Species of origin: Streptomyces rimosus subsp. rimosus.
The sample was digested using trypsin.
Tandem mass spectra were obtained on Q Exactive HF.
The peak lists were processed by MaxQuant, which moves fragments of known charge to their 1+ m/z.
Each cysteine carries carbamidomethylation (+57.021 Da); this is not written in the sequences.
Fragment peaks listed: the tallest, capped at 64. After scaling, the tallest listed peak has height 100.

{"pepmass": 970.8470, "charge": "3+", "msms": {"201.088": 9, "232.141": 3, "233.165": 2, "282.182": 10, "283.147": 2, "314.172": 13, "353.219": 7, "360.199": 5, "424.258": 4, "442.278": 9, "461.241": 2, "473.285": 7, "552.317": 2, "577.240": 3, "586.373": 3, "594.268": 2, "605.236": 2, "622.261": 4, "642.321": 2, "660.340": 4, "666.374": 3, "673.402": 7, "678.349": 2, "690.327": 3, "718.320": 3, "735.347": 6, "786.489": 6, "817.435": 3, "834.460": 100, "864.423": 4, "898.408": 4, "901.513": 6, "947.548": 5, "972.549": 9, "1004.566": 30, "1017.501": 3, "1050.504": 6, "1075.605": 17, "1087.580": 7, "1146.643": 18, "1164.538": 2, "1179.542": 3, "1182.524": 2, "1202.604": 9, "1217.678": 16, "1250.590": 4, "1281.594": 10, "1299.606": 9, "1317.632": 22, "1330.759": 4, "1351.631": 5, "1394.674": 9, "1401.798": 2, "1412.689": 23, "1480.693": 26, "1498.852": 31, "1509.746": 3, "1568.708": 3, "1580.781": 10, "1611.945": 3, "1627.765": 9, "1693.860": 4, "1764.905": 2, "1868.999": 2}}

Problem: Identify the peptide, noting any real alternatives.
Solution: {"WGTNYIYGTGSVLPALAAAGIPASHPAVR": 0.99}

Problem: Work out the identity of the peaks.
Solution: 282.182 int. LPA | 353.219 int. PALA | 360.199 y7-H2O++ | 424.258 int. PALAA | 442.278 y4 | 594.268 a5 | 605.236 b5-NH3 | 622.261 b5 | 666.374 y6 | 718.320 b6-NH3 | 735.347 b6 | 817.435 y8-NH3 | 834.460 y8 | 898.408 b7 | 947.548 y9 | 1004.566 y10 | 1075.605 y11 | 1146.643 y12 | 1182.524 b11-H2O | 1217.678 y13 | 1281.594 b12-H2O | 1299.606 b12 | 1330.759 y14 | 1394.674 b13-H2O | 1401.798 y15 | 1412.689 b13 | 1498.852 y16 | 1509.746 b14 | 1580.781 b15 | 1611.945 y17 | 1693.860 b16 | 1764.905 b17

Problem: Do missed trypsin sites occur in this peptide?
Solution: There are none.

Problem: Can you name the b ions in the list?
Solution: b5, b6, b7, b12, b13, b14, b15, b16 and b17.